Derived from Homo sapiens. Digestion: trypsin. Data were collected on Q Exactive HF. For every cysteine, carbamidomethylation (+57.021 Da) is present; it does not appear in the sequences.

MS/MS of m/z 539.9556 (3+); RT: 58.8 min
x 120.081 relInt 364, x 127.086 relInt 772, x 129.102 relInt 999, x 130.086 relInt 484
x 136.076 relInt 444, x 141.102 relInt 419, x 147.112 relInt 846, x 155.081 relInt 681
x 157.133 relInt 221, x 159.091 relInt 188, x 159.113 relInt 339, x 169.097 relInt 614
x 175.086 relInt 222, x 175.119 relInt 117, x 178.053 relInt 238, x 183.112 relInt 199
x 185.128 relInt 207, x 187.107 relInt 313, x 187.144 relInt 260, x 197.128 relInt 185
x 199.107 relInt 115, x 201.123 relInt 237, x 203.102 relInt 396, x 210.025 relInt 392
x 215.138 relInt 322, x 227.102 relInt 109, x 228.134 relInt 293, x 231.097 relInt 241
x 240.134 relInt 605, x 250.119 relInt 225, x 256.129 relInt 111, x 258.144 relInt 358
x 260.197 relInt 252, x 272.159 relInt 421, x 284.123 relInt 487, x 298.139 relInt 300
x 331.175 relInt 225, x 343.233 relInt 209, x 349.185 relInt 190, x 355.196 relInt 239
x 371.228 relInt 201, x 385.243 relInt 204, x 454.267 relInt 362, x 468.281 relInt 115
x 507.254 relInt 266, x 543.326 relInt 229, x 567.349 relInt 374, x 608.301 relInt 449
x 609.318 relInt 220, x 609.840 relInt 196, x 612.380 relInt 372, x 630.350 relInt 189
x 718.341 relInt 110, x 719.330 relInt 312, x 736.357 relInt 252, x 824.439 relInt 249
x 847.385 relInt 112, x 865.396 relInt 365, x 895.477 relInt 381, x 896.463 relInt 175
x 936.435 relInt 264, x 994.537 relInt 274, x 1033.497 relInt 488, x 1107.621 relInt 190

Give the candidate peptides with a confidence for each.
VSALLTPAEQTGTW(+15.99)K
Estimated probability: 90%

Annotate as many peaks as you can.
129.102 → y1-H2O
130.086 → y1-NH3
147.112 → y1
159.091 → immonium W
159.113 → a2
169.097 → b2-H2O
187.107 → b2
240.134 → b3-H2O
258.144 → b3
272.159 → internal-SAL
298.139 → internal-PAE
331.175 → y2-H2O
343.233 → a4
349.185 → y2
371.228 → b4
385.243 → internal-SALL
507.254 → y4
567.349 → b6-H2O
608.301 → y5
718.341 → y6-H2O
719.330 → y6-NH3
736.357 → y6
847.385 → y7-H2O
865.396 → y7
936.435 → y8
1033.497 → y9

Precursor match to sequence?
Calc. m/z 539.9543, error +2.5 ppm.

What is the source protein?
Apolipoprotein B-100 (APOB, P04114), residues 1968 to 1982.